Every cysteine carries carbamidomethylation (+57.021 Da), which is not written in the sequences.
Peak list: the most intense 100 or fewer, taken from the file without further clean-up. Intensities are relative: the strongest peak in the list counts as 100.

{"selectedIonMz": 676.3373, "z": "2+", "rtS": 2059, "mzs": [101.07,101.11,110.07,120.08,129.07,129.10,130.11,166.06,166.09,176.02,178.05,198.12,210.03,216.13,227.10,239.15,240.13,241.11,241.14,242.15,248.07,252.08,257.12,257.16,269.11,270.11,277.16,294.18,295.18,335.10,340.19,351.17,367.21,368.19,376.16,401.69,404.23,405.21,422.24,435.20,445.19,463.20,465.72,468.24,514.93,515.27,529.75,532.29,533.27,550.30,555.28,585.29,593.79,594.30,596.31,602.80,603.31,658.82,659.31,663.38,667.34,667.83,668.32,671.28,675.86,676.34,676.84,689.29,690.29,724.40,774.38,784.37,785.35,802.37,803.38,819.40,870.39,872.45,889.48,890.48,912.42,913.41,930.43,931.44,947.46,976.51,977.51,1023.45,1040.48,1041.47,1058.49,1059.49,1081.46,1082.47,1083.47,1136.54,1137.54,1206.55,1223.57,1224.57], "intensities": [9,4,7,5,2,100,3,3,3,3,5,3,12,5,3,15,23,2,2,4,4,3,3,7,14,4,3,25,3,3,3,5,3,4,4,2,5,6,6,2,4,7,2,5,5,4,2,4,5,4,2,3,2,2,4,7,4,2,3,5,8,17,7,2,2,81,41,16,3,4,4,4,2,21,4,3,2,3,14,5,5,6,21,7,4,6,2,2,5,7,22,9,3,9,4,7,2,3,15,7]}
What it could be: {"KSCSPELQQKF": "very high, 99%"}
Modifications: only the fixed ones
Chemical formula: C58H94N16O19S
Calculated mass: 1350.6602 Da
Precursor error: -0.1 ppm
Explained intensity: 66%
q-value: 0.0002
Residues the ladder does not order: P5-E6
Interpreted peaks: y(1) +F = 166.09; y(2) +K = 294.18; y(3) +Q = 422.24; y(4) +Q = 550.30; y(5) +L = 663.38; y(7) +PE = 889.48; y(8) +S = 976.51; y(9) +C = 1136.54; y(10) +S = 1223.57; b(2) +KS = 216.13; b(3) +C = 376.16; b(4) +S = 463.20; b(6) +PE = 689.29; b(7) +L = 802.37; b(7)++ = 401.69; b(8) +Q = 930.43; b(8)++ = 465.72; b(9) +Q = 1058.49; b(9)++ = 529.75; b(10)++ +K = 593.79; y(2)-NH3 = 277.16; y(3)-H2O = 404.23; y(3)-NH3 = 405.21; y(4)-H2O = 532.29; y(4)-NH3 = 533.27; y(7)-NH3 = 872.45; y(10)-NH3 = 1206.55; b(2)-H2O = 198.12; b(4)-H2O = 445.19; b(6)-H2O = 671.28; b(7)-H2O = 784.37; b(7)-NH3 = 785.35; b(8)-H2O = 912.42; b(8)-NH3 = 913.41; b(9)-H2O = 1040.48; b(9)-NH3 = 1041.47; b(10)-NH3++ = 585.29; a(1) = 101.11; a(4) = 435.20; a(7) = 774.38; p-H2O++ = 667.34; p-NH3++ = 667.83; p++ = 676.34; int PE = 227.10; int LQ = 242.15; int SC = 248.07; int QQ = 257.12; int QK = 257.16; int SCS = 335.10; int PEL = 340.19; int PELQ = 468.24; int PELQQ = 596.31; int PELQQK = 724.40; immonium Q = 101.07; immonium F = 120.08; y(2) isotope = 295.18; b(10)++ isotope = 594.30; p-NH3++ isotope = 668.32; p++ isotope = 676.84; b(6) isotope = 690.29; b(7) isotope = 803.38; y(7) isotope = 890.48; b(8) isotope = 931.44; y(8) isotope = 977.51; b(9) isotope = 1059.49; y(9) isotope = 1137.54; y(10) isotope = 1224.57

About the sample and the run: Species of origin: Homo sapiens. Conditions of this sample: material: prefrontal cortex, sarkosyl-insoluble filament extract; clinical group: FTLD-TDP type C; extract: sarkosyl-insoluble, chymotrypsin digest; fraction: 2. Digestion of the proteins employed chymotrypsin. The fragmentation method was HCD, and the measurements were made on Q Exactive Plus.